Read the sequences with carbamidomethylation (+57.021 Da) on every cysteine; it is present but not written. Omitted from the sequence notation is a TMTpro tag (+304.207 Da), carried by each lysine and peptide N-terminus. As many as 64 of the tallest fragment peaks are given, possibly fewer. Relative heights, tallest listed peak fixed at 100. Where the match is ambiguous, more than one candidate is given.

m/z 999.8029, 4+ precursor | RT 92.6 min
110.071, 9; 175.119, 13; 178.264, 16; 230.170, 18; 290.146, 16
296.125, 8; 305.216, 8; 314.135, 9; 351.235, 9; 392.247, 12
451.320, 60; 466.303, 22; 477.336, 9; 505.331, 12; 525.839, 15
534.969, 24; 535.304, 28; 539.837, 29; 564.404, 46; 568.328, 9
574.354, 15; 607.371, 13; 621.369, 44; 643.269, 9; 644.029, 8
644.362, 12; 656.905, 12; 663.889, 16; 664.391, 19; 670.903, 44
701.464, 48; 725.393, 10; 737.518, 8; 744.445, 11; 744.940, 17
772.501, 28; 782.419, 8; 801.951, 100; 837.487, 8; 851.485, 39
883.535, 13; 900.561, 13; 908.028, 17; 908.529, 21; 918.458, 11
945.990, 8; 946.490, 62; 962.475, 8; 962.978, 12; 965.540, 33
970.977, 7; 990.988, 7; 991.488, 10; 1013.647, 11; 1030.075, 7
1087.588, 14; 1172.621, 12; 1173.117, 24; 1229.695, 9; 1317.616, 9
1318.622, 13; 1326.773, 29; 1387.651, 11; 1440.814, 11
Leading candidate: KGHFYVFDVLDQDGNIVNPSEIQAHLK
P(correct): 0.99
Mods: only the fixed ones
Formula: C164[13C]21H286N40[15N]6O51
Theoretical neutral mass: 3995.1727 Da
Precursor mass error: +2.5 ppm
Intensity explained: 66%
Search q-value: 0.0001
Measured neutral mass: 3995.182 Da
Peak assignments: 110.071 [immonium H] | 296.125 [internal-PSE-H2O] | 305.216 [tag ion] | 314.135 [internal-PSE] | 351.235 [y3 2+] | 451.320 [y1] | 466.303 [b3 2+] | 534.969 [b8 3+] | 535.304 [b8 3+ iso1] | 539.837 [b4 2+] | 564.404 [y2] | 621.369 [b5 2+] | 644.029 [b11 3+] | 644.362 [b11 3+ iso1] | 663.889 [y9 2+] | 664.391 [y9 2+ iso1] | 670.903 [b6 2+] | 701.464 [y3] | 737.518 [b1] | 772.501 [y4] | 801.951 [b8 2+] | 851.485 [b9 2+] | 883.535 [y5-NH3] | 900.561 [y5] | 908.028 [b10 2+] | 908.529 [b10 2+ iso1] | 965.540 [b11 2+] | 1013.647 [y6] | 1172.621 [b15 2+] | 1173.117 [b15 2+ iso1] | 1326.773 [y9] | 1440.814 [y10]

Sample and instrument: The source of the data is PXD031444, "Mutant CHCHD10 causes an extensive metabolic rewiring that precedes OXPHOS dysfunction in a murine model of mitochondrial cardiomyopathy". Material from Mus musculus was analysed. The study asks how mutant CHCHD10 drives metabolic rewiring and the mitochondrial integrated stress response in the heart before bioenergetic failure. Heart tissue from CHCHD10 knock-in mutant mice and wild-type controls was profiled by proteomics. The sample: material: heart. Protein digestion was performed with trypsin. Setup: Orbitrap Fusion Lumos, HCD.